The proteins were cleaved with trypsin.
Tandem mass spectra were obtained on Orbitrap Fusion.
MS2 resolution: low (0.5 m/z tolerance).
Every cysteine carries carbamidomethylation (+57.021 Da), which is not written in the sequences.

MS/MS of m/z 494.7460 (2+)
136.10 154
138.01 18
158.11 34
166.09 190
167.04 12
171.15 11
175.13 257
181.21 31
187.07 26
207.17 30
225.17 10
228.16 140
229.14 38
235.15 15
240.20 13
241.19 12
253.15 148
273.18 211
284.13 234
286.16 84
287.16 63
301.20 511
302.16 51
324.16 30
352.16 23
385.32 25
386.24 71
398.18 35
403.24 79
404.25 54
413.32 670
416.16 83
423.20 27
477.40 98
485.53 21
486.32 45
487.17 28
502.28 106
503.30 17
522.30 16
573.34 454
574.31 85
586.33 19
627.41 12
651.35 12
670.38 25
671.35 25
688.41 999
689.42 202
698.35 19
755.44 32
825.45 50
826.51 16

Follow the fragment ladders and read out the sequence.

Taking the precursor at m/z 494.7460 with its charge of 2+, we get a neutral mass of 987.477 Da.

y series | from C-terminus | start H2O + H+ (19.018):
y1 175.13: +156.11 = R
y3 403.24: +228.11 = a gap consistent with D + L/I, or E + V, or M + P, or N + N
y4 502.28: +99.04 = V
y5 573.34: +71.06 = A
y6 688.41: +115.07 = D
y7 825.45: +137.04 = H
What is left from the last y ion to MH+: 163.03 = Y

b series, N-terminal end first, starting from the mass of a proton (1.007):
b2 301.20: +300.19 = a gap consistent with H + Y, or N + W
b3 416.16: +114.96 = D
b4 487.17: +71.01 = A

Combined: YHDAV(228.11 Da)R. These steps give only the mass of each gap.

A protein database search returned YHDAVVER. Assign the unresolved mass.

228.11: VE, 228.111 by calculation
Peptide mass: 987.477 Da (calculated).

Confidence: 0.99
Explained peaks: [(175.13, "y1"), (403.24, "y3"), (502.28, "y4"), (573.34, "y5"), (688.41, "y6"), (825.45, "y7"), (413.32, "y7 2+"), (301.20, "b2"), (416.16, "b3"), (487.17, "b4"), (158.11, "y1-NH3"), (286.16, "y2-H2O"), (385.32, "y3-H2O"), (386.24, "y3-NH3"), (670.38, "y6-H2O"), (284.13, "b2-NH3"), (398.18, "b3-H2O"), (273.18, "a2"), (503.30, "y4 13C"), (574.31, "y5 13C"), (689.42, "y6 13C"), (826.51, "y7 13C")]